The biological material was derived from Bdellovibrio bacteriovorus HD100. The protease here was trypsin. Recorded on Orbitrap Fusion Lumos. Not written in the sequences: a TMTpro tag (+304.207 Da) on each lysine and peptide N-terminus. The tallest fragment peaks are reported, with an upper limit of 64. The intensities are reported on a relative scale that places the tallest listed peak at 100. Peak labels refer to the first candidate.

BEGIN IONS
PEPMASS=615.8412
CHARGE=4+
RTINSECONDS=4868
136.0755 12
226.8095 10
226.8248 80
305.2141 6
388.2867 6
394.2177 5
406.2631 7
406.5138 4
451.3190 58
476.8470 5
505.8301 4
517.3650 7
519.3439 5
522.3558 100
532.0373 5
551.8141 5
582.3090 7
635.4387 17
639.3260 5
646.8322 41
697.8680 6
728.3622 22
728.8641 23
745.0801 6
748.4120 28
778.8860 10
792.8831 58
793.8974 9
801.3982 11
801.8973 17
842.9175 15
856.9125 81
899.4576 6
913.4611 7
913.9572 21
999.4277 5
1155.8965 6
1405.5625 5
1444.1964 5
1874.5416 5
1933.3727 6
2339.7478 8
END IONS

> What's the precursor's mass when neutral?
M = (m/z − 1.00728) × 4 = 2459.336 Da.

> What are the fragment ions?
{"y(2)": 522.3558, "b(11)^2": 856.9125, "y(1)": 451.3190, "b(10)^2": 792.8831, "b(8)^2": 646.8322, "b(4)": 748.4120, "b(9)^2 M+1": 728.8641, "b(9)^2": 728.3622, "y(3)": 635.4387, "Imm-Y": 136.0755, "b(1)": 406.2631, "b(12)^2": 913.4611, "b(7)^2": 582.3090, "intact tag": 305.2141, "b(2)": 519.3439}

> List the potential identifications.
#1 TLNDMRQEYEQLIAK (almost certain, 99%)

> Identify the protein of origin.
Keratin, type I cytoskeletal 9 (KRT9, P35527, Homo sapiens), residues 322 to 336.

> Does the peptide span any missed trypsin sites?
The peptide has 1, after R6.

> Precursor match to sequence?
The theoretical value, m/z 615.8408, yields a relative error of +0.7 ppm.